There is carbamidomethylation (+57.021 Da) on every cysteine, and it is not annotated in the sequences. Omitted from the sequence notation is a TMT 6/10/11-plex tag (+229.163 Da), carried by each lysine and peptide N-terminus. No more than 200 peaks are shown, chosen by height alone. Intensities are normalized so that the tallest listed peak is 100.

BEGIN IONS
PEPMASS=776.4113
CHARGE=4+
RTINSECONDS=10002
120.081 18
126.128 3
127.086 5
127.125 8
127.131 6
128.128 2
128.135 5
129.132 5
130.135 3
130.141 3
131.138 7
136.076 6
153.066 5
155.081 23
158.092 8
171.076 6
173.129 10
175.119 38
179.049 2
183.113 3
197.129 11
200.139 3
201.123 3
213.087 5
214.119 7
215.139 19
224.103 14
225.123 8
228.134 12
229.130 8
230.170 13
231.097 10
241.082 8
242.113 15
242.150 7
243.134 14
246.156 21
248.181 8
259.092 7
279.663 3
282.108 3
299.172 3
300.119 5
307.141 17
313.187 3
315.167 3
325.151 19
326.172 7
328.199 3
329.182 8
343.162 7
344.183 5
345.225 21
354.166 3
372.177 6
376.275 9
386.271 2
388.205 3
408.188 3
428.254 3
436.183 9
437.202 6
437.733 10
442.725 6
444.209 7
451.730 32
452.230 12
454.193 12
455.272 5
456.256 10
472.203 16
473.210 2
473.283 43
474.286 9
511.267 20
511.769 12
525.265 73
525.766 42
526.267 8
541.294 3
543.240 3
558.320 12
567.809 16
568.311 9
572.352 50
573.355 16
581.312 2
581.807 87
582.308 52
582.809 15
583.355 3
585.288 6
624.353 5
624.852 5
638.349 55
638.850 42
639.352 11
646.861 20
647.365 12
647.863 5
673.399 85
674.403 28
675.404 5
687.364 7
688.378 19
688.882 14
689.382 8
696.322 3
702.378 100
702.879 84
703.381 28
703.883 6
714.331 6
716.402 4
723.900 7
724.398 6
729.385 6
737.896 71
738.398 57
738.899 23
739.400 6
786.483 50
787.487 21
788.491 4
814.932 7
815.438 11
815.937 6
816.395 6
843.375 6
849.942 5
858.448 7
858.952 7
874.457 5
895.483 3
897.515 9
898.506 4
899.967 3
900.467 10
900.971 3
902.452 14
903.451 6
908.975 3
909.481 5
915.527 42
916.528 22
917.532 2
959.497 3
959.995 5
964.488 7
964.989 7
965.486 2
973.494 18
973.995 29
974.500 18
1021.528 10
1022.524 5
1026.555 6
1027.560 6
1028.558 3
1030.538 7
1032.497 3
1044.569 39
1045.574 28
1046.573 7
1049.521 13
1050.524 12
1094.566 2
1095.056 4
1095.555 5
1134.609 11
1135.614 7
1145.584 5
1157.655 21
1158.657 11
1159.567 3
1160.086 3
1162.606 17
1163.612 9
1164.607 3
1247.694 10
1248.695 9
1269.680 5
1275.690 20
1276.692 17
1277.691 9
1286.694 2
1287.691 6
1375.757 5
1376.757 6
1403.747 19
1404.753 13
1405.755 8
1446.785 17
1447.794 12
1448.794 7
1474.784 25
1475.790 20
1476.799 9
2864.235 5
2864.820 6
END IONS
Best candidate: RGDESQFLLQAPGSTELEELTVQVAR
Match probability: 99%
Formula: C131[13C]4H221N36[15N]O46
Calculated mass: 3101.6196 Da
Error: -1.1 ppm
Backbone bonds with an ion: 22 of 25
Protein's organism: Homo sapiens
Observed mass: 3101.616 Da
Residues whose order the peaks leave open: G2-D3, S5-Q6, P12-G13
Interpreted peaks:
120.081 → imm(F)
126.128 → reporter
127.086 → internal PG-CO
127.125 → reporter
127.131 → reporter
128.128 → reporter
128.135 → reporter
129.132 → reporter
130.135 → reporter
130.141 → reporter
131.138 → reporter
155.081 → internal PG
158.092 → y1-NH3
173.129 → internal TV-CO
175.119 → y1
183.113 → internal TV-H2O
197.129 → internal LT-H2O
200.139 → internal VQ-CO
201.123 → internal TV
213.087 → internal TE-H2O
215.139 → internal LT
224.103 → internal PGS-H2O
225.123 → internal EL-H2O
228.134 → internal VQ
229.130 → y2-NH3
230.170 → intact tag
231.097 → internal TE
241.082 → internal EE-H2O
242.113 → internal PGS
242.150 → internal LQ
243.134 → internal EL
246.156 → y2
259.092 → internal EE
279.663 → b3^2
299.172 → internal QVA
313.187 → internal LQA
328.199 → y3-NH3
329.182 → internal TVQ
343.162 → internal PGST
344.183 → b4^2
345.225 → y3
354.166 → internal ELE-H2O
372.177 → internal ELE
386.271 → b1
428.254 → internal TVQV
442.725 → b6-H2O^2
451.730 → b6^2
452.230 → b6^2+i
455.272 → y4-H2O
456.256 → y4-NH3
472.203 → internal PGSTE
473.210 → internal PGSTE+i
473.283 → y4
474.286 → y4+i
525.265 → b7^2
525.766 → b7^2+i
526.267 → b7^2+2i
541.294 → b3-NH3
558.320 → b3
572.352 → y5
573.355 → y5+i
581.807 → b8^2
582.308 → b8^2+i
582.809 → b8^2+2i
585.288 → internal PGSTEL
638.349 → b9^2
638.850 → b9^2+i
639.352 → b9^2+2i
673.399 → y6
674.403 → y6+i
675.404 → y6+2i
687.364 → b4
702.378 → b10^2
702.879 → b10^2+i
703.381 → b10^2+2i
703.883 → b10^2+3i
729.385 → b11-NH3^2
737.896 → b11^2
738.398 → b11^2+i
738.899 → b11^2+2i
739.400 → b11^2+3i
786.483 → y7
787.487 → y7+i
788.491 → y7+2i
814.932 → b13^2
815.438 → b13^2+i
815.937 → b13^2+2i
849.942 → b14-NH3^2
858.448 → b14^2
858.952 → b14^2+i
874.457 → a6
897.515 → y8-H2O
898.506 → y8-NH3
899.967 → b15-H2O^2
900.467 → b15-NH3^2
900.971 → b15-NH3^2+i
902.452 → b6
903.451 → b6+i
908.975 → b15^2
909.481 → b15^2+i
915.527 → y8
916.528 → y8+i
917.532 → y8+2i
964.488 → b16-H2O^2
964.989 → b16-H2O^2+i
965.486 → b16-H2O^2+2i
973.494 → b16^2
973.995 → b16^2+i
974.500 → b16^2+2i
1021.528 → b17-NH3^2
1026.555 → y9-H2O
1027.560 → y9-H2O+i
1028.558 → y9-H2O+2i
1032.497 → b7-NH3
1044.569 → y9
1045.574 → y9+i
1046.573 → y9+2i
1049.521 → b7
1050.524 → b7+i
1094.566 → b18^2
1134.609 → a8
1135.614 → a8+i
1145.584 → b8-NH3
1157.655 → y10
1158.657 → y10+i
1162.606 → b8
1163.612 → b8+i
1164.607 → b8+2i
1247.694 → a9
1248.695 → a9+i
1269.680 → y11-NH3
1275.690 → b9
1276.692 → b9+i
1277.691 → b9+2i
1286.694 → y11
1375.757 → a10
1376.757 → a10+i
1403.747 → b10
1404.753 → b10+i
1405.755 → b10+2i
1446.785 → a11
1447.794 → a11+i
1448.794 → a11+2i
1474.784 → b11
1475.790 → b11+i
1476.799 → b11+2i

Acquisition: The sample analysed here came from Homo sapiens. Conditions of this sample: material: lung tissue; clinical group: never-smoker lung adenocarcinoma without EGFR or ALK alteration; extract: tryptic peptides, high-pH reversed-phase fraction, global proteome; fraction: 4. The peptides result from digestion with trypsin. Which instrument and fragmentation? Q Exactive and HCD.